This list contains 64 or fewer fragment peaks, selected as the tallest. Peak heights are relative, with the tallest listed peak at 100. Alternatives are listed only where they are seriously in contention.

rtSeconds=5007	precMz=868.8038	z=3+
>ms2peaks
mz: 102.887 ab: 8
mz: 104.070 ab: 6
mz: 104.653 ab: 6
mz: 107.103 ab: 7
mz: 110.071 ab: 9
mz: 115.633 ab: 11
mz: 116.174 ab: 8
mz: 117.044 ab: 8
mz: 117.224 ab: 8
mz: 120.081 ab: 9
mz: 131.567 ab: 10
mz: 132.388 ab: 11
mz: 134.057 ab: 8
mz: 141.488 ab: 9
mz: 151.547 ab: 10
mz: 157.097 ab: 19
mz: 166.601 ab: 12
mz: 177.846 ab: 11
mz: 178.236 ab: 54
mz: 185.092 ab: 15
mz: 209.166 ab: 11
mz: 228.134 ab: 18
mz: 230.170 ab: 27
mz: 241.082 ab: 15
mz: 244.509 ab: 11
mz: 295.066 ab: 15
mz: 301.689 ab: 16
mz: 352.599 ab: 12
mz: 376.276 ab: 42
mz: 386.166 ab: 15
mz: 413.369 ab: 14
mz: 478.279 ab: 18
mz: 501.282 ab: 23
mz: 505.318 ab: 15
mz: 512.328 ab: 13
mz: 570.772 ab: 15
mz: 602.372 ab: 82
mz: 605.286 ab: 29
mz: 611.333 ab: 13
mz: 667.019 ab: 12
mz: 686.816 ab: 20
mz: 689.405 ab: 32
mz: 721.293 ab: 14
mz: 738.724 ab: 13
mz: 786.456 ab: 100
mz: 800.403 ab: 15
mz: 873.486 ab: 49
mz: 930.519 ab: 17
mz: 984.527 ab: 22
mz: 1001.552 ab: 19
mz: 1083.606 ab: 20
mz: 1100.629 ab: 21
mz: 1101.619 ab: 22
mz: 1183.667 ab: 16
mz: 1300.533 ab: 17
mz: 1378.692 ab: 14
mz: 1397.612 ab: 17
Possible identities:
1. QVIHPNQIAVVQEQFSPSPEK[TMT6plex] (confidence 99%)
Modifications: a TMT 6/10/11-plex tag on K21
Elemental formula: C114[13C]4H187N30[15N]O35
Monoisotopic mass: 2603.3910 Da
Explained intensity: 56%
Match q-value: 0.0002
Source protein: Citramalyl-CoA lyase (CLYBL, A0ABI7WN51)
Protein positions: 361-381
Neutral mass: 2603.390 Da
Fragment assignments:
* 376.276 = y1
* 505.318 = y2
* 602.372 = y3
* 301.689 = y3^2
* 689.405 = y4
* 786.456 = y5
* 873.486 = y6
* 228.134 = b2
* 478.279 = b4
* 930.519 = b8
* 1001.552 = b9
* 501.282 = b9^2
* 1100.629 = b10
* 800.403 = b7-NH3
* 984.527 = b9-NH3
* 1083.606 = b10-NH3
* 157.097 = int(SP-CO)
* 185.092 = int(SP)
* 386.166 = int(QEQ)
* 110.071 = imm. H
* 120.081 = imm. F
* 230.170 = tag ion

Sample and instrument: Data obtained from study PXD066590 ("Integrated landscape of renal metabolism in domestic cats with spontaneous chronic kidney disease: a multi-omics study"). The sample was taken from Felis catus. Sample conditions: material: kidney medulla. Proteins were subjected to digestion with trypsin. Acquisition was done on Orbitrap Fusion Lumos.